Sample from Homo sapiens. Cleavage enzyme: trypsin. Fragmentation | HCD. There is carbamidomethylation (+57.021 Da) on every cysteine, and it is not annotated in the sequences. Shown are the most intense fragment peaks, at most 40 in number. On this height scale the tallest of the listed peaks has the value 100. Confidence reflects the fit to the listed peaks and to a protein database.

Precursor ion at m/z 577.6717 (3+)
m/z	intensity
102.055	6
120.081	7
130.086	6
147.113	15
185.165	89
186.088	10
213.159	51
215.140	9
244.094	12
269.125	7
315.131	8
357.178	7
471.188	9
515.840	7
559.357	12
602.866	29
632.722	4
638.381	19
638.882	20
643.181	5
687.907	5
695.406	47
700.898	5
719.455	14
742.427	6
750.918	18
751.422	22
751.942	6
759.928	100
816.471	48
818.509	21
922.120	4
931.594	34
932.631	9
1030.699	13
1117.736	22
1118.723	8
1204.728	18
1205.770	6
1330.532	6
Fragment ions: 147.11 is y1+ +K | 818.51 is y7+ | 931.59 is y8+ +I | 515.84 is y9++ +V | 559.36 is y10++ +S | 1204.73 is y11+ +S | 602.87 is y11++ | 638.38 is y12++ +A | 695.41 is y13++ +N | 759.93 is y14++ +E | 816.47 is y15++ +L | 213.16 is b2+ +VL | 130.09 is y1-NH3+ | 750.92 is y14-H2O++ | 751.42 is y14-NH3++ | 185.17 is a2+ | 186.09 is internal-NA | 215.14 is internal-TI | 244.09 is internal-EN | 315.13 is internal-ENA | 357.18 is internal-LEN | 102.06 is E immonium | 638.88 is y12++ isotope
Hits:
#1 VLENASSVIVTRTTIK [very high, 99%]
Modifications: none
Calculated monoisotopic mass: 1729.9938 Da
Intensity explained: 82%
Cleavages seen: 10 of 15
Protein: Nesprin-1 (SYNE1, Q8NF91)
Taxon: Homo sapiens
Observed mass: 1729.993 Da
Stretches of unproven order: V10-I15